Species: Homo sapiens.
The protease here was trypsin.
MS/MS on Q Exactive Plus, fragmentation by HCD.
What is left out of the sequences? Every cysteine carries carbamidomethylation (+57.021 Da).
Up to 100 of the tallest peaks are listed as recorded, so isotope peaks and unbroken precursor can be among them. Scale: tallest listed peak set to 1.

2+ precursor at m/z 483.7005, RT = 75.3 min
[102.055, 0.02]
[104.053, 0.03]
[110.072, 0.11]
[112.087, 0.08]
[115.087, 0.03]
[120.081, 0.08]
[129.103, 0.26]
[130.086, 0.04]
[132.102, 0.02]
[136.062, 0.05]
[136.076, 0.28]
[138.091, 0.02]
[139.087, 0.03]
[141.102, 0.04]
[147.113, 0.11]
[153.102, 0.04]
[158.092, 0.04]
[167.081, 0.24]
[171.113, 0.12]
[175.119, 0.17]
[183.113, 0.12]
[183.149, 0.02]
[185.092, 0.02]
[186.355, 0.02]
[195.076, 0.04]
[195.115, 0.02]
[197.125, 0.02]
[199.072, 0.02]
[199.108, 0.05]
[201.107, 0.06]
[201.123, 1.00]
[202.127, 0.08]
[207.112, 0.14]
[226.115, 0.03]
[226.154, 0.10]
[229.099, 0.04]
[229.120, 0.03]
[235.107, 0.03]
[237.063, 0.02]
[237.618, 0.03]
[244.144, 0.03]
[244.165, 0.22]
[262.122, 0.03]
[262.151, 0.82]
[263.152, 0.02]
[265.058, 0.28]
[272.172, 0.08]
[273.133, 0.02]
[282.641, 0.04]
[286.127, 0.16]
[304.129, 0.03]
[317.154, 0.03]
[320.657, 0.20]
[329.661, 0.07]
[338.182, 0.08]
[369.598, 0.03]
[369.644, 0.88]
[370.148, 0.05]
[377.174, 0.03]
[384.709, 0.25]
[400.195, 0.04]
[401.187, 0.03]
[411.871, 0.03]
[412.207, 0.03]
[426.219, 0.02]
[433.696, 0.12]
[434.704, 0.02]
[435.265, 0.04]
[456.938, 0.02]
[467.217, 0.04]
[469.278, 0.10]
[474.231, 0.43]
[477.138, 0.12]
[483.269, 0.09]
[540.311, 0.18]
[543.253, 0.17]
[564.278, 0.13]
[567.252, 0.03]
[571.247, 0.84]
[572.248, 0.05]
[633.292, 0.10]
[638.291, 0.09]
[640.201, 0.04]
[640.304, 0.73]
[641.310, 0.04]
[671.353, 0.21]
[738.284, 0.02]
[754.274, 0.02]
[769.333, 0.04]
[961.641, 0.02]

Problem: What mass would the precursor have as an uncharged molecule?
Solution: 965.386 Da, obtained as 2 × (m/z − 1.00728).

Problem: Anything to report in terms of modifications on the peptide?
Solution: Reportable modification: yes; phosphorylation on S4.

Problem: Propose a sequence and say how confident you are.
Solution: DLPS[+79.9663]PDSR (very strong)

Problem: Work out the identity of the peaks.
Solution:
175.119	y1
262.151	y2
377.174	y3
474.231	y4
237.618	y4++
738.284	y6
369.644	y6++
229.120	b2
158.092	y1-NH3
244.144	y2-H2O
543.253	y5-H3PO4
640.304	y6-H3PO4
320.657	y6-H3PO4++
201.123	a2
237.063	PS[+79.9663]-CO internal
265.058	PS[+79.9663] internal
477.138	PS[+79.9663]PD internal
112.087	Imm-R-NH3
202.127	a2 isotope
263.152	y2 isotope
370.148	y6++ isotope
641.310	y6-H3PO4 isotope

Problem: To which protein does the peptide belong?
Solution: Transcription factor 20 (TCF20, Q9UGU0), residues 1319 to 1326.